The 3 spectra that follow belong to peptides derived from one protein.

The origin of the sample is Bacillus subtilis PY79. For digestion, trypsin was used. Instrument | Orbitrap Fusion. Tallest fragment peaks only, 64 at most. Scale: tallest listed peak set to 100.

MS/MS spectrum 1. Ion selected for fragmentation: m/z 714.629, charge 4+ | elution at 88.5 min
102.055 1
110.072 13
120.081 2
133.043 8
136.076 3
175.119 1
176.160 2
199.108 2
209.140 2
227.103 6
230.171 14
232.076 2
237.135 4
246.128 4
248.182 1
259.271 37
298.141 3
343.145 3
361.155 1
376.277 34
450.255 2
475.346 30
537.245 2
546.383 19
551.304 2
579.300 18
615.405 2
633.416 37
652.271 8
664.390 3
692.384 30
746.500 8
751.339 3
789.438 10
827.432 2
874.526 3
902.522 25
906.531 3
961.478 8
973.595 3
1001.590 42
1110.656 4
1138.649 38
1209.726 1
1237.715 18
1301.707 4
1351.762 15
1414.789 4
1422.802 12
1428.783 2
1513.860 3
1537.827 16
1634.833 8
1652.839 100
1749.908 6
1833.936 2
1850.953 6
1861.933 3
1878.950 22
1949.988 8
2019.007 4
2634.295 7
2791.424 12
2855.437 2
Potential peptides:
1. (tmt)-GYEIPIVHVNADDPEAC(cam)LSAVK(tmt)	99%
Labelled peaks: 1001.590 (b7), 1138.649 (b8), 633.416 (y4), 376.277 (y1), 475.346 (y2), 692.384 (b4), 902.522 (b6), 1878.950 (b15), 546.383 (y3), 579.300 (b3), 1237.715 (b9), 1537.827 (b12), 1351.762 (b10), 230.171 (tag ion), 110.072 (immonium H), 1422.802 (b11), 789.438 (b5), 1634.833 (b13-18), 1949.988 (b16), 133.043 (immonium C(cam)), 746.500 (y5), 227.103 (internal-PE), 1850.953 (a15), 1749.908 (b14), 1110.656 (a8), 237.135 (internal-VH), 874.526 (a6), 664.390 (a4), 973.595 (a7), 343.145 (internal-C(cam)LS-18), 1861.933 (b15-17), 136.076 (immonium Y), 298.141 (internal-PEA), 906.531 (y6), 450.255 (b2), 199.108 (internal-PE-28), 209.140 (internal-VH-28), 615.405 (y4-18), 551.304 (a3), 232.076 (internal-AC(cam)), 361.155 (internal-C(cam)LS), 102.055 (immonium E), 1209.726 (a9)

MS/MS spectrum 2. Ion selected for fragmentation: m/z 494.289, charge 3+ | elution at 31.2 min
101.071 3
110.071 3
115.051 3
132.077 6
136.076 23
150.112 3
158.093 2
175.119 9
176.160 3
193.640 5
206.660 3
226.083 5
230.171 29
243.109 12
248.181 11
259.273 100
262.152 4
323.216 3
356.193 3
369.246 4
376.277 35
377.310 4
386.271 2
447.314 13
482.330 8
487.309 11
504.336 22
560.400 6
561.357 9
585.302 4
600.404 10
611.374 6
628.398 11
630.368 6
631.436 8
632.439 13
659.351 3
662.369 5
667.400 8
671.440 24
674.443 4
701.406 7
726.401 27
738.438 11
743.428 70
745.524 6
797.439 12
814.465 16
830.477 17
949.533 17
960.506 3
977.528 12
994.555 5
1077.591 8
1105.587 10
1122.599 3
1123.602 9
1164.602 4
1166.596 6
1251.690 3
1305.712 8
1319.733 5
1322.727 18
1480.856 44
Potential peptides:
1. (tmt)-RIEDAYQK(tmt)	99%
Labelled peaks: 743.428 (b4), 1480.856 (precursor), 376.277 (y1), 230.171 (tag ion), 726.401 (b4-17), 136.076 (immonium Y), 504.336 (y2), 949.533 (a6), 814.465 (b5), 797.439 (b5-17), 977.528 (b6), 738.438 (y4), 628.398 (b3), 487.309 (y2-17), 600.404 (a3), 1105.587 (b7), 482.330 (b2-17), 1077.591 (a7), 667.400 (y3), 611.374 (b3-17), 193.640 (b1^2+), 101.071 (immonium Q), 960.506 (b6-17), 386.271 (b1)

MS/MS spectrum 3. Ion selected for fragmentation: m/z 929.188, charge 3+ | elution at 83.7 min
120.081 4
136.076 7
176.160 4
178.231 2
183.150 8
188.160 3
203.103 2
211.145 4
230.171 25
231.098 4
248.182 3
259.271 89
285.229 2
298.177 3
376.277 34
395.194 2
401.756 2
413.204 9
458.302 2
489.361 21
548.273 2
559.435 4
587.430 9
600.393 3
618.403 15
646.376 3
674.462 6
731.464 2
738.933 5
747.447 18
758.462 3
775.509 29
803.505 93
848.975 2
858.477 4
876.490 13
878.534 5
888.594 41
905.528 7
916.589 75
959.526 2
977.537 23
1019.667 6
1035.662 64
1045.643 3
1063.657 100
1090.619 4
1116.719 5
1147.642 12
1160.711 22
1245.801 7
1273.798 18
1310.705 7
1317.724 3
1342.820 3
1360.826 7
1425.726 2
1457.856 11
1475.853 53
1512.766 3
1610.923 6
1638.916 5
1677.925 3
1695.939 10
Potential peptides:
1. (tmt)-K(tmt)SELFPLSDYGLTEEEIK(tmt)	99%
Labelled peaks: 1063.657 (b5), 803.505 (b3), 916.589 (b4), 1035.662 (a5), 1475.853 (b9), 888.594 (a4), 376.277 (y1), 775.509 (a3), 230.171 (tag ion), 977.537 (y6), 1160.711 (b6), 489.361 (y2), 1273.798 (b7), 747.447 (y4), 618.403 (y3), 876.490 (y5), 1147.642 (y8), 1457.856 (b9-18), 1695.939 (b11), 413.204 (internal-PLSD), 587.430 (b1), 183.150 (internal-PL-28), 1360.826 (b8), 1245.801 (a7), 1310.705 (y9), 136.076 (immonium Y), 674.462 (b2), 1610.923 (a10), 1638.916 (b10), 858.477 (y5-18), 1090.619 (y7), 211.145 (internal-PL), 120.081 (immonium F), 231.098 (internal-TE), 559.435 (a1), 298.177 (internal-PLS), 1342.820 (b8-18), 600.393 (y3-18), 1512.766 (y11), 1677.925 (b11-18), 1045.643 (b5-18), 1425.726 (y10), 203.103 (internal-TE-28), 959.526 (y6-18)

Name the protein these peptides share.
2-oxoglutarate dehydrogenase E1 component (odhA, P23129).

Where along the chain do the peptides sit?
KSELFPLSDYGLTEEEIK (104-121), GYEIPIVHVNADDPEACLSAVK (419-440), RIEDAYQK (517-524).

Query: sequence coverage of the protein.
48 out of 944 residues (5%).